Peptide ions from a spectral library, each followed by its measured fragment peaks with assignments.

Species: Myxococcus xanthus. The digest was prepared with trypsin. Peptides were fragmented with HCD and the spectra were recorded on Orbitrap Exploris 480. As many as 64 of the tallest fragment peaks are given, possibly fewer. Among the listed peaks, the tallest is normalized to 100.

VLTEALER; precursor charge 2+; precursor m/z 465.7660
253.094 9
257.197 9
265.119 10
270.109 10
274.119 34
275.208 58
287.136 15 y2-NH3
294.708 8
296.197 8 b3-H2O
298.105 6
304.163 13 y2
315.132 11
348.191 8
359.241 6
366.176 6
368.242 7
371.156 14
388.292 16
391.161 8
407.227 7 y7-H2O++
416.176 7
417.244 8 y3
433.203 7
439.158 13
444.175 6
456.765 10 precursor-H2O++
488.283 22 y4
489.341 86
489.784 16
490.354 16
513.193 7
520.262 14
545.304 12
552.236 7
560.279 27
561.261 41
588.408 58
589.824 18
613.291 14
617.327 17 y5
624.225 9
625.213 7
636.348 8
637.348 19
638.340 15
641.256 8
642.237 17
648.297 6
659.359 46
666.313 9
674.346 16
684.325 7
685.364 12
687.312 8
702.370 12
718.372 100 y6
722.346 6
728.360 7
735.475 40
766.390 8
787.432 12
831.459 16 y7
864.520 15
902.458 14
Probability: 0.99

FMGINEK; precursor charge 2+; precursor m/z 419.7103
251.121 60 a2
251.149 3
258.111 2
258.144 10 y2-H2O
262.088 2
267.109 16
276.155 9 y2
277.130 2
279.116 6 b2
285.155 8 GIN internal
286.142 3
308.105 2
328.197 2
334.187 2
336.139 3 b3
345.225 7
346.175 2 y6++
354.729 10
355.162 2
362.180 6
363.718 2
369.179 2
372.189 2 y3-H2O
373.170 9 y3-NH3
380.193 4
384.218 5
384.554 3
386.201 2
390.199 22 y3
395.708 2
406.186 15
410.246 6
414.200 3 GINE internal
428.245 4
428.746 4
452.188 2
458.310 19
464.264 2
475.267 3
503.283 4 y4
525.267 3
542.291 2 y5-H2O
543.283 3
548.320 4
549.321 5
553.255 41
553.366 2
557.294 4
560.219 2
560.303 100 y5
571.392 27
578.330 4
589.364 3
592.318 2
592.818 3
666.346 4
673.348 2
674.322 3 y6-NH3
685.396 2
691.343 46 y6
709.369 2
718.425 8
733.348 2
856.504 2
Probability: 0.99

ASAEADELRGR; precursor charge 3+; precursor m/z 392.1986
251.168 4 y4++
262.151 4
269.161 8
270.648 21
271.082 8
286.160 12
290.147 17
297.157 8
298.157 7
299.174 6
315.688 17 y5++
327.190 7
327.694 8
334.696 4
347.204 8
355.677 4
357.216 3
359.693 11
362.721 5
363.222 51
368.230 8
369.235 8
371.212 4 y3-NH3
373.200 3 y6++
373.701 4
376.193 6
382.705 65
386.178 4
386.240 62
387.146 4
396.223 5
408.720 26 y7++
411.246 5
427.205 38
434.255 6
464.236 6 y8-H2O++
473.241 29 y8++
474.237 5
482.277 7
484.258 14
485.313 15
486.313 23
490.238 6
491.227 14
508.760 58 y9++
540.289 42
543.272 4 y10-H2O++
552.275 36 y10++
556.345 20
557.351 52
571.317 8
582.384 3
583.314 10
597.348 5
627.383 25
628.385 100
636.314 3
653.369 4
669.325 3
671.371 4
683.430 5
686.343 5
728.371 3 y6-NH3
799.412 5 y7-NH3
Probability: 0.99